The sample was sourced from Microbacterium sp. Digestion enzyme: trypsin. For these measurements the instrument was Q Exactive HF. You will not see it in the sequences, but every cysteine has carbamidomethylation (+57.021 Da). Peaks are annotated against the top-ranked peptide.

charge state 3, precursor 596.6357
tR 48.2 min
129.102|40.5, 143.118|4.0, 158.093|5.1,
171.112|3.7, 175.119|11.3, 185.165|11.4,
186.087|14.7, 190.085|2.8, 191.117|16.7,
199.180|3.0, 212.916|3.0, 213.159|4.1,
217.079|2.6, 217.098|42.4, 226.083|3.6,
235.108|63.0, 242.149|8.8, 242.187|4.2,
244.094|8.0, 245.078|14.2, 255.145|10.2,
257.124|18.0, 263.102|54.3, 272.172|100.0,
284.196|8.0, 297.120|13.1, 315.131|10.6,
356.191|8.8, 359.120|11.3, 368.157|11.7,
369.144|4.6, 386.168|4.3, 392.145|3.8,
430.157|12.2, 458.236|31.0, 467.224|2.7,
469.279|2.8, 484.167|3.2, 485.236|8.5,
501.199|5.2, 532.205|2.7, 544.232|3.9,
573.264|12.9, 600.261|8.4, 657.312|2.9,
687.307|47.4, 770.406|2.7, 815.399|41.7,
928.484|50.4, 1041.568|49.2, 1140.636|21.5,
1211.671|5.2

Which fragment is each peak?
175.119 = y1 +R, 272.172 = y2 +P, 458.236 = y4 +GE, 573.264 = y5 +D, 687.307 = y6 +N, 815.399 = y7 +K, 928.484 = y8 +L, 1041.568 = y9 +I, 1140.636 = y10 +V, 1211.671 = y11 +A, 263.102 = b2 +FD, 392.145 = b3 +E, 158.093 = y1-NH3, 255.145 = y2-NH3, 235.108 = a2, 143.118 = internal-AV-CO, 171.112 = internal-AV, 185.165 = internal-VI-CO, 186.087 = internal-NA, 213.159 = internal-VI, 226.083 = internal-EN-H2O, 242.149 = internal-AAV, 242.187 = internal-LK, 244.094 = internal-EN, 245.078 = internal-DE, 257.124 = internal-NAA, 284.196 = internal-AVI, 297.120 = internal-ENA-H2O, 315.131 = internal-ENA, 356.191 = internal-NAAV, 359.120 = internal-DEN, 386.168 = internal-ENAA, 430.157 = internal-DENA

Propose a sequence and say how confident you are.
FDENAAVILKNDGEPR
Match confidence: firm, 99%

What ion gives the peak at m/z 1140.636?
That peak, m/z 1140.636, is y10: the last 10 residues (VILKNDGEPR), charge 1+.

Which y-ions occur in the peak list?
y1, y2, y4, y5, y6, y7, y8, y9, y10 and y11.

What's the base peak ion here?
It is y2 at m/z 272.172: the last 2 residues (PR), charge 1+.

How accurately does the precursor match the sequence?
Computed m/z 596.6356, giving +0.2 ppm error.